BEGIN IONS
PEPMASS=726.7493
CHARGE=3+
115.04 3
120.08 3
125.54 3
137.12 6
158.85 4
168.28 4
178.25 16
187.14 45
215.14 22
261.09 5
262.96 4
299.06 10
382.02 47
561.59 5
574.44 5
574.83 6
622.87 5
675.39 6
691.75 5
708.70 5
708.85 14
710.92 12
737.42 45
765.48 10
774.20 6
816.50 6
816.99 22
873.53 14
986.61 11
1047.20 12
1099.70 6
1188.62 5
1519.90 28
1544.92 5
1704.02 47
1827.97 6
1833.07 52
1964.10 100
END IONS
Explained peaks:
  737.42 y6
  873.53 y7
  986.61 y8
  1099.70 y9
  675.39 y11^2
  710.92 y12^2
  1519.90 y13
  816.99 y14^2
  1704.02 y15
  1833.07 y16
  1964.10 y17
  215.14 b2
  622.87 y10-H2O^2
  187.14 a2
  261.09 ME internal
Top candidate: TLMEALVASYLIK[Label:13C(6)15N(2)]PEVQVR[Label:13C(6)15N(4)]
Est. probability: 0.99
PTMs: a heavy SILAC label on K13 and a heavy SILAC label on R19
Formula: C86[13C]12H166N18[15N]6O28S
Calculated mass: 2177.2249 Da
Bond coverage: 11 of 18
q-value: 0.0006
Source protein: Proteasome adapter and scaffold protein ECM29 (ECPAS, Q5VYK3)
Taxon: Homo sapiens
Measured neutral mass: 2177.226 Da
Stretches of unproven order: T1-L2, S9-Y10, P14-R19

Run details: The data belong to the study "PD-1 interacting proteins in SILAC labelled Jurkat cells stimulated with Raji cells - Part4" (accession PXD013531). The specimen is from Homo sapiens. The study identifies proteins that interact with PD-1 in Jurkat T cells expressing Twin-Strep-tagged PD-1 after contact with SILAC heavy-labelled Raji B cells, expressing or lacking PD-L1, that present the superantigen SEE. Cells were analysed before stimulation and after 2 min of stimulation, in three independent replicates. Sample details: strain: Jurkat T cells with heavy-labelled Raji B cells; material: PD-1-OST affinity-purified complexes from cell lysate; extract: Strep-Tactin affinity purification. Proteolysis was carried out with trypsin. Source instrument: Orbitrap Fusion Lumos. The peak lists were processed by MaxQuant, which moves fragments of known charge to their 1+ m/z.